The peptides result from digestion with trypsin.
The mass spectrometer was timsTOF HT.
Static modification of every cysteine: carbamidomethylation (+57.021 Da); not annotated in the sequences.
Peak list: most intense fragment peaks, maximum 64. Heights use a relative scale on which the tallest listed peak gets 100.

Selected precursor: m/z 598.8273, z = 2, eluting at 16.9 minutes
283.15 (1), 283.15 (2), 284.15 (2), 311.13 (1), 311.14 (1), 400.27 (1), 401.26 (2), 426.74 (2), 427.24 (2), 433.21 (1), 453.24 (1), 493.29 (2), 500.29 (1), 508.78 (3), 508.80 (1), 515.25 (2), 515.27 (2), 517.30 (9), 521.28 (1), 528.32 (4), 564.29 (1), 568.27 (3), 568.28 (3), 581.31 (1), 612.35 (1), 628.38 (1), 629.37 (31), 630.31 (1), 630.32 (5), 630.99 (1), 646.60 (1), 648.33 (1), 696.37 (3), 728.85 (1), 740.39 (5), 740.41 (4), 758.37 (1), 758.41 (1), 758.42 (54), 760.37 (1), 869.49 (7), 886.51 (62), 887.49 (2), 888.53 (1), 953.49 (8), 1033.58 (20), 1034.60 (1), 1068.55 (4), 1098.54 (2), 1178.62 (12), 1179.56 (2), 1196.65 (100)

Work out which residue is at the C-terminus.
K, that is, lysine.

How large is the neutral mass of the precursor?
Neutral mass: 1195.640 Da; formula: (m/z − 1.00728) × 2.

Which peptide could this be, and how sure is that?
#1 YFKETQRPK (99%)

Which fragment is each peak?
283.15 a2; 311.14 b2; 400.27 y3; 508.78 y8-NH3++; 517.30 y8++; 528.32 y4; 568.27 b4; 612.35 y5-NH3; 629.37 y5; 740.41 y6-H2O; 758.42 y6; 869.49 y7-NH3; 886.51 y7; 953.49 b7; 1033.58 y8; 1196.65 p

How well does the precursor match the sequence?
The error is +4.2 ppm relative to the theoretical m/z of 598.8248.

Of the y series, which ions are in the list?
y3, y4, y5, y6, y7 and y8.

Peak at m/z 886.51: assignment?
The annotation at m/z 886.51 is y7, which stands for the last 7 residues (KETQRPK), charge 1+.